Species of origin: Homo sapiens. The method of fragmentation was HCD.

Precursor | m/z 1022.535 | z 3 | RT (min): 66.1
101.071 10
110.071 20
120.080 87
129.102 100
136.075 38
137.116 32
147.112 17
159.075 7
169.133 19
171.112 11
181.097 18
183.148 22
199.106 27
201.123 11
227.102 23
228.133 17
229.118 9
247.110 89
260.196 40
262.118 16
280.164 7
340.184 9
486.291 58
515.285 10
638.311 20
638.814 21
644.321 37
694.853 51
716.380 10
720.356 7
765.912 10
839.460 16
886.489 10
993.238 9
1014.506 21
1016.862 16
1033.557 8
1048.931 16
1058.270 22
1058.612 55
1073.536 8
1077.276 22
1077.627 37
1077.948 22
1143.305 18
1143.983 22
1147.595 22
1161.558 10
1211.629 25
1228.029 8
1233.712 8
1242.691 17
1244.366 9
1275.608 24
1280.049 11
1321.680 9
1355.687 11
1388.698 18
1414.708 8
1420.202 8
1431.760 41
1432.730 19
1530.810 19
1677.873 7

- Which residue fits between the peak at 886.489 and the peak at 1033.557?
  With a residue mass of 147.068, phenylalanine (F) matches the gap of 147.068.

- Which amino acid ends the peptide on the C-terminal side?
  Lysine, K.

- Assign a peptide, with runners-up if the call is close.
  1) KVEGTEPTTAFNLFVGNLNFNKSAPELK | 99%

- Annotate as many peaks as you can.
  120.080 is F immonium, 129.102 is y_1-H2O, 147.112 is y_1, 159.075 is internal GT, 199.106 is b_4-NH3²⁺, 201.123 is internal VE-CO, 227.102 is internal EP, 228.133 is internal NL, 229.118 is internal VE, 260.196 is y_2, 262.118 is internal FN, 340.184 is b_3-NH3, 486.291 is y_4, 515.285 is b_5, 638.311 is b_12²⁺, 638.814 is b_12²⁺ iso1, 644.321 is b_6, 694.853 is b_13²⁺, 716.380 is y_13²⁺, 765.912 is y_14²⁺, 839.460 is y_15²⁺, 886.489 is y_8, 1014.506 is b_10, 1016.862 is parent-NH3³⁺, 1033.557 is y_9, 1147.595 is y_10, 1161.558 is b_11, 1211.629 is b_22²⁺, 1242.691 is y_11-H2O, 1275.608 is b_12, 1388.698 is b_13, 1414.708 is y_13-NH3, 1431.760 is y_13, 1530.810 is y_14, 1677.873 is y_15